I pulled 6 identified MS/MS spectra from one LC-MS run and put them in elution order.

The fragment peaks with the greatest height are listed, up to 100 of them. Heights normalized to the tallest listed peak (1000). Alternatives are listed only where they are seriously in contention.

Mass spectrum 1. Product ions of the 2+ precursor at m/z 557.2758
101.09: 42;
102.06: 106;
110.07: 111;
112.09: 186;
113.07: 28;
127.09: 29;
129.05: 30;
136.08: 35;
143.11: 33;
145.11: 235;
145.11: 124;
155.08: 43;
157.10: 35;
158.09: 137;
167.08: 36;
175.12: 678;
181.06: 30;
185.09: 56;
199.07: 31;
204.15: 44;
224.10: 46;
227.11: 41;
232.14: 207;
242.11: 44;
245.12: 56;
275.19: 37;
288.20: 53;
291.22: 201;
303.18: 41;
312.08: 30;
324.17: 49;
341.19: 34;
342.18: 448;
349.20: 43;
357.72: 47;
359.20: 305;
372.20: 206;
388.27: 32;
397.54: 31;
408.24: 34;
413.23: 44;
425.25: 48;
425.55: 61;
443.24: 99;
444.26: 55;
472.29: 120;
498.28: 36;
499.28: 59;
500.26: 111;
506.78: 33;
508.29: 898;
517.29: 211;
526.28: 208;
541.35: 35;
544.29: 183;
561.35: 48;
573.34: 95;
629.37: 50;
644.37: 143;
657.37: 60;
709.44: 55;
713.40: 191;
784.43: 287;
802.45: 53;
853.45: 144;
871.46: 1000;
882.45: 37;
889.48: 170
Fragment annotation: 175.12 y1, 359.20 y3, 472.29 y4, 573.34 y5, 644.37 y6, 232.14 b1, 303.18 b2, 158.09 y1-NH3, 245.12 y2-NH3, 341.19 y3-H2O, 342.18 y3-NH3, 713.40 y7-H3PO4, 784.43 y8-H3PO4, 372.20 b3-H3PO4, 443.24 b4-H3PO4, 544.29 b5-H3PO4, 657.37 b6-H3PO4, 204.15 a1, 275.19 a2, 508.29 p-H3PO4²⁺, 157.10 PS-CO internal, 167.08 PS-H2O internal, 185.09 PS internal, 112.09 imm. R-NH3, 145.11 tag ion
Candidate sequences:
- [+144.1021]-SAS[+79.9663]ATLPSR - 99%
Mods: an iTRAQ 4-plex tag on the N-terminus and phosphorylation on S3
Theoretical neutral mass: 1112.5349 Da
Explained intensity: 56%
Precursor neutral mass: 1112.537 Da

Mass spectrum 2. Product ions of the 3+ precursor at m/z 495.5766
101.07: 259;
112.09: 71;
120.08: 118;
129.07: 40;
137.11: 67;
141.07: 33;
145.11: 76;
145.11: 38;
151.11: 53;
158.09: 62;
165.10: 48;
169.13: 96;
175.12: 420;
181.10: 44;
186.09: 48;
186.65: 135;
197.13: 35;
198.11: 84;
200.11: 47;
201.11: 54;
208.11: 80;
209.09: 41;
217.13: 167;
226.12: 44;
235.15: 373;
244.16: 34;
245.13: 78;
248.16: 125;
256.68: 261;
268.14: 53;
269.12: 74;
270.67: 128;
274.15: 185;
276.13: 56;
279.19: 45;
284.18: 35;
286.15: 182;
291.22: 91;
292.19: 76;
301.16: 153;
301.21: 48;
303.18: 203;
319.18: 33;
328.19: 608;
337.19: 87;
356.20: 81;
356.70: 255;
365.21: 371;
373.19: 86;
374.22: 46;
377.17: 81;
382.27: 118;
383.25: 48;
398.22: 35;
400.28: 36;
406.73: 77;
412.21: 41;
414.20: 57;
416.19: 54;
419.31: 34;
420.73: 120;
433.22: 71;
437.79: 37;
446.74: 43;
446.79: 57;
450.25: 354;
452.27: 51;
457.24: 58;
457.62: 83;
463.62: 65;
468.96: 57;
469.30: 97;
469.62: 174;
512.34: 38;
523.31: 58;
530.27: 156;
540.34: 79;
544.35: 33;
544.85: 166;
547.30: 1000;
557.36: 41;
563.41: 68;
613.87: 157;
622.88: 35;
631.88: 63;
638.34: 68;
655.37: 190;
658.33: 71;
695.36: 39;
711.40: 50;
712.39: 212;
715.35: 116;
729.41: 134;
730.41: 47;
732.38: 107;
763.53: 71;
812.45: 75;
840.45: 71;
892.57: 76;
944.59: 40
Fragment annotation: 175.12 y1, 303.18 y2, 450.25 y3, 547.30 y4, 274.15 y4²⁺, 732.38 y6, 301.21 b1, 151.11 b1²⁺, 400.28 b2, 377.17 b5²⁺, 158.09 y1-NH3, 286.15 y2-NH3, 433.22 y3-NH3, 530.27 y4-NH3, 658.33 y5-NH3, 715.35 y6-NH3, 382.27 b2-H2O, 383.25 b2-NH3, 469.30 b3-H3PO4, 235.15 b3-H3PO4²⁺, 540.34 b4-H3PO4, 270.67 b4-H3PO4²⁺, 655.37 b5-H3PO4, 328.19 b5-H3PO4²⁺, 712.39 b6-H3PO4, 356.70 b6-H3PO4²⁺, 840.45 b7-H3PO4, 420.73 b7-H3PO4²⁺, 186.09 GQ internal, 217.13 PF-CO internal, 226.12 QP internal, 245.13 PF internal, 276.13 FQ internal, 373.19 QPF internal, 101.07 imm. Q, 112.09 imm. R-NH3, 120.08 imm. F, 145.11 tag ion
Candidate sequences:
- [+144.1021]-RVS[+79.9663]ADGQPFQR - 99%
Mods: an iTRAQ 4-plex tag on the N-terminus and phosphorylation on S3
Theoretical neutral mass: 1483.7055 Da
Explained intensity: 58%
Precursor neutral mass: 1483.708 Da

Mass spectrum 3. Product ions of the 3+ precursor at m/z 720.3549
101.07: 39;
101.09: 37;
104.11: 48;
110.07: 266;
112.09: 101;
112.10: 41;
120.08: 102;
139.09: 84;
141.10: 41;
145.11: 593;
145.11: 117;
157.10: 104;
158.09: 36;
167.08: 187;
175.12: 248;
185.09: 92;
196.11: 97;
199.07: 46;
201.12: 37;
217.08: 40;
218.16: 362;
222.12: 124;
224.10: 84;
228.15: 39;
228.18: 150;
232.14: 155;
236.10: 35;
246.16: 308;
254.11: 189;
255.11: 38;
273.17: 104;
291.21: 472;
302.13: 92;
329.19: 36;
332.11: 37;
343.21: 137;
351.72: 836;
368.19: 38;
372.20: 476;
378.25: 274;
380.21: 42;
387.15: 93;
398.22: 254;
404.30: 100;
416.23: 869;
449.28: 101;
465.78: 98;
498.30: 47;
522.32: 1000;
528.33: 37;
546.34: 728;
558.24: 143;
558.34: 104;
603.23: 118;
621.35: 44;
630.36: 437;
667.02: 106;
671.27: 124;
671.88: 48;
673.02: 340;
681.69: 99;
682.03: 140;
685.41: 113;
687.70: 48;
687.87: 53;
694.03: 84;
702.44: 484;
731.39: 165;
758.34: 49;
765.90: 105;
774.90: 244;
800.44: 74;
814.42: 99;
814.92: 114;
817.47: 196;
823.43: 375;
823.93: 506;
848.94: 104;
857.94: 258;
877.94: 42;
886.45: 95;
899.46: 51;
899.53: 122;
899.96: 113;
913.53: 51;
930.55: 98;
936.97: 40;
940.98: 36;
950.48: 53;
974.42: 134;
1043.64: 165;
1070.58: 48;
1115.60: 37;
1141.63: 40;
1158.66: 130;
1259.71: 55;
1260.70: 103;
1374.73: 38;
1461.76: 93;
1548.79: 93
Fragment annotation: 291.21 y1, 378.25 y2, 449.28 y3, 546.34 y4, 702.44 y5, 351.72 y5²⁺, 817.47 y6, 930.55 y7, 465.78 y7²⁺, 1043.64 y8, 522.32 y8²⁺, 1158.66 y9, 1259.71 y10, 630.36 y10²⁺, 1374.73 y11, 687.87 y11²⁺, 1461.76 y12, 731.39 y12²⁺, 1548.79 y13, 774.90 y13²⁺, 823.43 y14²⁺, 246.16 b1, 528.33 y4-H2O, 685.41 y5-NH3, 343.21 y5-NH3²⁺, 800.44 y6-NH3, 913.53 y7-NH3, 1141.63 y9-NH3, 621.35 y10-H2O²⁺, 765.90 y13-H2O²⁺, 814.42 y14-H2O²⁺, 857.94 y15-H3PO4²⁺, 329.19 b2-H2O, 416.23 b3-H3PO4, 218.16 a1, 687.70 p-H3PO4³⁺, 157.10 PS-CO internal, 167.08 PS-H2O internal, 185.09 PS internal, 199.07 DT-H2O internal, 217.08 DT internal, 332.11 DTD internal, 387.15 PSSD internal, 498.30 LLDR internal, 603.23 PSSDTD internal, 112.09 imm. R-NH3, 145.11 tag ion, 814.92 y14-H2O²⁺ isotope, 823.93 y14²⁺ isotope
Candidate sequences:
- [+144.1021]-TTS[+79.9663]PSSDTDLLDRPASK[+144.1021] - 95%
Mods: an iTRAQ 4-plex tag on the N-terminus, phosphorylation on S3 and an iTRAQ 4-plex tag on K17
Theoretical neutral mass: 2158.0398 Da
Explained intensity: 67%
Precursor neutral mass: 2158.043 Da

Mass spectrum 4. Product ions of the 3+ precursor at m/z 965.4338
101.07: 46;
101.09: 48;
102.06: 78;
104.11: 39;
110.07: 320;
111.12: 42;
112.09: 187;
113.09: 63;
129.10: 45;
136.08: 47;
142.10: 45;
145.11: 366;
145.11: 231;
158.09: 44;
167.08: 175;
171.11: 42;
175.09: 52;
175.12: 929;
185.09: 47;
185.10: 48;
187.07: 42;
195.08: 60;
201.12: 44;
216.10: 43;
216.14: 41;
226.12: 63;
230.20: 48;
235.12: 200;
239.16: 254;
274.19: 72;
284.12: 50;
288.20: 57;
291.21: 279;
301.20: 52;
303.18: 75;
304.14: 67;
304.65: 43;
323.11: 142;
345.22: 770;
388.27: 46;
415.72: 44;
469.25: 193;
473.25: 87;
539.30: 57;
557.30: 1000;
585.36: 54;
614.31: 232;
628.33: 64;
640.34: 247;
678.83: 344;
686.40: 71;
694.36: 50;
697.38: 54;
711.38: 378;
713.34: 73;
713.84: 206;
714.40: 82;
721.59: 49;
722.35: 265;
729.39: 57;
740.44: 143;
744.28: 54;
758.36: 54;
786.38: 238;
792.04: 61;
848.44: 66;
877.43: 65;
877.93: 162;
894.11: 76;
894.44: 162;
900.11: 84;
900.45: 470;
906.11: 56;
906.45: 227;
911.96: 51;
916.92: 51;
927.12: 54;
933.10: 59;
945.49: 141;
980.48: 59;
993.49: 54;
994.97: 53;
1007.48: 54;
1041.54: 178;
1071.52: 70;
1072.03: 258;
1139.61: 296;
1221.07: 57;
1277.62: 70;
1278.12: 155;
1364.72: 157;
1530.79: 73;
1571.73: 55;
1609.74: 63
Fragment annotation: 175.12 y1, 274.19 y2, 345.22 y3, 557.30 y5, 585.36 b5, 714.40 b6, 1041.54 b9, 614.31 b11²⁺, 678.83 b12²⁺, 722.35 b13²⁺, 1571.73 b15, 786.38 b15²⁺, 158.09 y1-NH3, 539.30 y5-H2O, 640.34 y6-H3PO4, 711.38 y7-H3PO4, 848.44 y8-H3PO4, 945.49 y9-H3PO4, 473.25 y9-H3PO4²⁺, 697.38 b6-NH3, 713.34 b13-H2O²⁺, 713.84 b13-NH3²⁺, 877.43 b17-H3PO4²⁺, 230.20 a1, 686.40 a6, 171.11 GL internal, 187.07 EG internal, 216.10 SAG internal, 235.12 PH internal, 284.12 PDA internal, 102.06 imm. E, 110.07 imm. H, 112.09 imm. R-NH3, 145.11 tag ion
Candidate sequences:
- [+144.1021]-IGGGREPTEGEESAGLS[+79.9663]PHAT[+79.9663]PDAVR - 99%
Mods: an iTRAQ 4-plex tag on the N-terminus, phosphorylation on S17 and phosphorylation on T21
Theoretical neutral mass: 2893.2766 Da
Explained intensity: 55%
Precursor neutral mass: 2893.280 Da

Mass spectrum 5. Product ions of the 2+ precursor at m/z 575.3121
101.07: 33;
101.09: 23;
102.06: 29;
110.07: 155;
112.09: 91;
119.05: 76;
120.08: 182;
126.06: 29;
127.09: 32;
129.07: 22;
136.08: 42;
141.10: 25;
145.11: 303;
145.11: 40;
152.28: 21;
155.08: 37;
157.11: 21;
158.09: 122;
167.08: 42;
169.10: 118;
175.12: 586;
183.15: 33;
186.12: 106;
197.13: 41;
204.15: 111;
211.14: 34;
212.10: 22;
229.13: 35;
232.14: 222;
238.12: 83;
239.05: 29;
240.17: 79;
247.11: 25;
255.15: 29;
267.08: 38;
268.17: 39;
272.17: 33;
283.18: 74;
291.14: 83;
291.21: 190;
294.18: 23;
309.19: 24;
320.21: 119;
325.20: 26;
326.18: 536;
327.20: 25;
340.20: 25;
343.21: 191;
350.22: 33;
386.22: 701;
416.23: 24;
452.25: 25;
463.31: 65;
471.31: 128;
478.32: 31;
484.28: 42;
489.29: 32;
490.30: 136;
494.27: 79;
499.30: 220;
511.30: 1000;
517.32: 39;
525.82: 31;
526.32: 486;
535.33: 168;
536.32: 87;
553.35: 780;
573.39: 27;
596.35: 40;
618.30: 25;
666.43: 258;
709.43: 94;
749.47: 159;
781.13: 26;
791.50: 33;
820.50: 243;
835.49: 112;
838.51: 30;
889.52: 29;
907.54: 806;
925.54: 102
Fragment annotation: 175.12 y1, 343.21 y3, 553.35 y5, 666.43 y6, 232.14 b1, 157.11 y1-H2O, 158.09 y1-NH3, 229.13 y2-NH3, 325.20 y3-H2O, 326.18 y3-NH3, 536.32 y5-NH3, 749.47 y7-H3PO4, 820.50 y8-H3PO4, 386.22 b3-H3PO4, 499.30 b4-H3PO4, 596.35 b5-H3PO4, 709.43 b6-H3PO4, 204.15 a1, 526.32 p-H3PO4²⁺, 141.10 PA-CO internal, 169.10 PA internal, 183.15 LP-CO internal, 211.14 LP internal, 112.09 imm. R-NH3, 145.11 tag ion
Candidate sequences:
- [+144.1021]-SAT[+79.9663]LPLPAR - 99%
Mods: an iTRAQ 4-plex tag on the N-terminus and phosphorylation on T3
Theoretical neutral mass: 1148.6077 Da
Explained intensity: 53%
Precursor neutral mass: 1148.610 Da

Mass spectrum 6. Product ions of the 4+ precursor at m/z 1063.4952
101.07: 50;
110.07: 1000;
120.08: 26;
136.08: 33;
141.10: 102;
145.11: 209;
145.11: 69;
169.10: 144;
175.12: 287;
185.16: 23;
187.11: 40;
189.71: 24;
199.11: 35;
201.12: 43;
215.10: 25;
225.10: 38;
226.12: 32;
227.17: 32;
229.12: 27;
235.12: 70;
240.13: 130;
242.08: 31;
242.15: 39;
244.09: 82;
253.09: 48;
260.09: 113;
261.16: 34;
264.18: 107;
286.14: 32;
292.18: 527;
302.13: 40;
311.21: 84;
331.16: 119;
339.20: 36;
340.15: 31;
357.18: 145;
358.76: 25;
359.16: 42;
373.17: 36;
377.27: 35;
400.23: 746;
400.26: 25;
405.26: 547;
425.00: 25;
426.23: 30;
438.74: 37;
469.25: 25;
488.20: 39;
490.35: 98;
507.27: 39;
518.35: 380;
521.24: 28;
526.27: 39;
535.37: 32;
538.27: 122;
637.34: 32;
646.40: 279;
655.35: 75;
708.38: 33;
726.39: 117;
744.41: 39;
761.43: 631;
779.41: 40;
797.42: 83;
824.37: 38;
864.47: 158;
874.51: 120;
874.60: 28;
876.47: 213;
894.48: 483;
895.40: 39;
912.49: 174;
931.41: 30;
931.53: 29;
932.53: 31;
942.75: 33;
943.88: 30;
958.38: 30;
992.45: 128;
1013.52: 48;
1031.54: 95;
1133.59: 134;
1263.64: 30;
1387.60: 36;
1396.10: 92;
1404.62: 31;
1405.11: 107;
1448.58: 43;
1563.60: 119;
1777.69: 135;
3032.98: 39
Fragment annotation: 175.12 y1, 400.23 y3, 824.37 y7, 895.40 y8, 992.45 y9, 292.18 b1, 405.26 b2, 518.35 b3, 646.40 b4, 761.43 b5, 874.51 b6, 931.53 b7, 1133.59 b9, 469.25 y4-H3PO4, 655.35 y6-H3PO4, 726.39 y7-H3PO4, 797.42 y8-H3PO4, 894.48 y9-H3PO4, 1031.54 y10-H3PO4, 1404.62 y25-H3PO4²⁺, 744.41 b5-NH3, 264.18 a1, 377.27 a2, 490.35 a3, 141.10 PA-CO internal, 169.10 PA internal, 187.11 VS internal, 201.12 DL-CO internal, 215.10 DV internal, 225.10 DH-CO internal, 226.12 PQ internal, 227.17 IL internal, 229.12 DL internal, 235.12 HP internal, 240.13 PAA internal, 242.08 GSD-H2O internal, 242.15 LQ internal, 244.09 QD internal, 253.09 DH internal, 260.09 GSD internal, 286.14 DLG internal, 302.13 SDV internal, 339.20 PAAV internal, 357.18 LQD internal, 359.16 GSDV internal, 373.17 DLGS internal, 426.23 PAAVS internal, 101.07 imm. Q, 110.07 imm. H, 120.08 imm. F, 136.08 imm. Y, 145.11 tag ion, 932.53 b7 isotope
Candidate sequences:
- [+144.1021]-FILQDLGSDVIPEDDEERGELYDDVDHPAAVSS[+79.9663]PQR - 85%
- other - 15%
Mods: an iTRAQ 4-plex tag on the N-terminus and phosphorylation on S33
Theoretical neutral mass: 4249.9451 Da
Explained intensity: 77%
Precursor neutral mass: 4249.952 Da

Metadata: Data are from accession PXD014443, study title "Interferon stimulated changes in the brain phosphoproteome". Sample origin: Mus musculus. The sample: material: primary astrocytes; extract: singly phosphorylated peptides; fraction: 2. Protein cleavage by trypsin. The mass spectrometer used for acquisition was Q Exactive.